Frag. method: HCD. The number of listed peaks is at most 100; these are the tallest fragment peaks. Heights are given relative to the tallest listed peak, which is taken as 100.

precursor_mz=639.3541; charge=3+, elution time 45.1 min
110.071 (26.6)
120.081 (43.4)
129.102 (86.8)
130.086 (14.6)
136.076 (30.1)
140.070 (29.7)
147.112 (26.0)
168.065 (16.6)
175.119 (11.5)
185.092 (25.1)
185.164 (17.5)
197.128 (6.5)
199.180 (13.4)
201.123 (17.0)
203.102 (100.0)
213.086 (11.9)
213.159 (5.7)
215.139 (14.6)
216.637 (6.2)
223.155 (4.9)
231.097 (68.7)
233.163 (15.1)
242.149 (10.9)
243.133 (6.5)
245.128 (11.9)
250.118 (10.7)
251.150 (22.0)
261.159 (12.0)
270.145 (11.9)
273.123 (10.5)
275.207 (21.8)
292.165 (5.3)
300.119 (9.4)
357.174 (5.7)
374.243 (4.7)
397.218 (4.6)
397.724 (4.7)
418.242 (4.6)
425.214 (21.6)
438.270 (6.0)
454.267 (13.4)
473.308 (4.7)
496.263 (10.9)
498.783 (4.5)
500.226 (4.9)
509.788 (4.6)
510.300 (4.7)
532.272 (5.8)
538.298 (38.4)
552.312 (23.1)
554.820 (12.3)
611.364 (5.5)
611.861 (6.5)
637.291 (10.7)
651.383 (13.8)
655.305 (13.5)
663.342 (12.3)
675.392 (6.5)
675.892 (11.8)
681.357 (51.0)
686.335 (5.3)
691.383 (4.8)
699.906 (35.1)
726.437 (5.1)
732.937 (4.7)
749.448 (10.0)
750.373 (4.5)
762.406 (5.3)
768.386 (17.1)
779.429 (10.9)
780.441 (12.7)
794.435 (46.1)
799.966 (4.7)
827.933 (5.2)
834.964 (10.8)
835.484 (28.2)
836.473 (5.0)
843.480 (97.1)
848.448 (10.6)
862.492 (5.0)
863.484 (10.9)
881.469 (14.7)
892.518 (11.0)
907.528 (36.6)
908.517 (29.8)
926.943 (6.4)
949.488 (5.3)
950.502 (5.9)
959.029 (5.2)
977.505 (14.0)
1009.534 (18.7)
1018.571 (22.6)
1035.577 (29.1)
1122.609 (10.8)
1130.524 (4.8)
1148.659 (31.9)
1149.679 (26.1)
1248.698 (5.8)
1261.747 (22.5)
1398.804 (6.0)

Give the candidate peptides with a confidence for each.
- TESTVHLIQLLENYKK [0.99]

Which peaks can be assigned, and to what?
a2 = 203.102, y14^2+ = 843.480, y1-H2O = 129.102, b2 = 231.097, y5 = 681.357, y6 = 794.435, y7 = 907.528, y11^2+ = 699.906, y9 = 1148.659, immonium Y = 136.076, y8 = 1035.577, immonium H = 110.071, y1 = 147.112, y4 = 552.312, y10 = 1261.747, int(HL) = 251.150, y2 = 275.207, int(STVH) = 425.214, b9 = 1009.534, b7 = 768.386, int(TV) = 201.123, b8 = 881.469, int(LE-CO) = 215.139, y1-NH3 = 130.086, b6 = 655.305, y7^2+ = 454.267, y5-H2O = 663.342, b2-H2O = 213.086, b9-H2O^2+ = 496.263, int(IQ) = 242.149, y14-NH3^2+ = 834.964, b10 = 1122.609, b6-H2O = 637.291, y12^2+ = 749.448, b3-H2O = 300.119, int(LE) = 243.133, y3 = 438.270, y11 = 1398.804, int(LEN) = 357.174, int(YK) = 292.165, int(HL-CO) = 223.155, y13^2+ = 799.966, y6^2+ = 397.724, b7-H2O = 750.373